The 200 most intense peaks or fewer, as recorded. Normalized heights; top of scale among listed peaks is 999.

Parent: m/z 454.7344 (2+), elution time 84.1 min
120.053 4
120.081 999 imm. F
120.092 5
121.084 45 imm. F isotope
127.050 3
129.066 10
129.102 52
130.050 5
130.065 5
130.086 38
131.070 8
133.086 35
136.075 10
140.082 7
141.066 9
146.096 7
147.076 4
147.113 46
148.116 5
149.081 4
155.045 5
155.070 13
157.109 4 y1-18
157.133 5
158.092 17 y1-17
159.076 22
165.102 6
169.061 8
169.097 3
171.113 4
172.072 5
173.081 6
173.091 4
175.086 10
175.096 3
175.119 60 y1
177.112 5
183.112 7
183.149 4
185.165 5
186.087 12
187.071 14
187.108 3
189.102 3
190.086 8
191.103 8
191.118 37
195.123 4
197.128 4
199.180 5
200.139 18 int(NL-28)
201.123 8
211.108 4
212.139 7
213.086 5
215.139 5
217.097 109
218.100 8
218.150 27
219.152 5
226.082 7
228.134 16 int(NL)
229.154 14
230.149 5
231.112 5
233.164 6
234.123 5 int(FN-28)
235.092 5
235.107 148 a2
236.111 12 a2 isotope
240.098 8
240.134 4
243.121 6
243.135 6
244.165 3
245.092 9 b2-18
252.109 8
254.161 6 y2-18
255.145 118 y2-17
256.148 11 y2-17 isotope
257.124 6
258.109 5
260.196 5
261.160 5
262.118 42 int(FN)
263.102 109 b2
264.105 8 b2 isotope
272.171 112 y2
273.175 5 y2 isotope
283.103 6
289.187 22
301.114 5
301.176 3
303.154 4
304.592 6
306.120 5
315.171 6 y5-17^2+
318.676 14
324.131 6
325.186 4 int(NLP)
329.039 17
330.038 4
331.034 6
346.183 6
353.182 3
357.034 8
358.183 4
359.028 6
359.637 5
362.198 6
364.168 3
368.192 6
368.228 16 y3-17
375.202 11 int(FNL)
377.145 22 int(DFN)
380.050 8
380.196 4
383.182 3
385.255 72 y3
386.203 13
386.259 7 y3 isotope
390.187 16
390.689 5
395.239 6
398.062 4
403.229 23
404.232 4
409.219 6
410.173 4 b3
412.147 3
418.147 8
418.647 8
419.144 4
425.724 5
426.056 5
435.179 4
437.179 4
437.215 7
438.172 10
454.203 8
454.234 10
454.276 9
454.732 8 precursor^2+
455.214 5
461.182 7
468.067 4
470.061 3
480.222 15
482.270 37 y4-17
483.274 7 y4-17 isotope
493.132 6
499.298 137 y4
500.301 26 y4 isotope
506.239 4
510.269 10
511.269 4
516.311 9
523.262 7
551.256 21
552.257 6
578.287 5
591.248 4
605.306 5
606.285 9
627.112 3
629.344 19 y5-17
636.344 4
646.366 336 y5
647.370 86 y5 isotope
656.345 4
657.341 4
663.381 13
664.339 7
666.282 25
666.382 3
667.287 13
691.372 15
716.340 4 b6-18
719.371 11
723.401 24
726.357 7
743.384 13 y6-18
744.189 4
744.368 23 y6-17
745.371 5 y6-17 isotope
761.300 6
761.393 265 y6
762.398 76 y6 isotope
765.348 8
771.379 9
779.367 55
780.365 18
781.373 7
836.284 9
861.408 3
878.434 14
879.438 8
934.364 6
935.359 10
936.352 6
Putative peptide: FDFNLPR
P(correct): 0.99
PTMs: none
Elemental formula: C43H61N11O11
Mass error: -1.0 ppm
Share of listed intensity explained: 66%
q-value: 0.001
Precursor neutral mass: 907.454 Da
Residues the ladder does not order: none

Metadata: Species: Marchantia polymorpha. The proteins were cleaved with trypsin. Spectra from Orbitrap Exploris 480, fragmentation method HCD.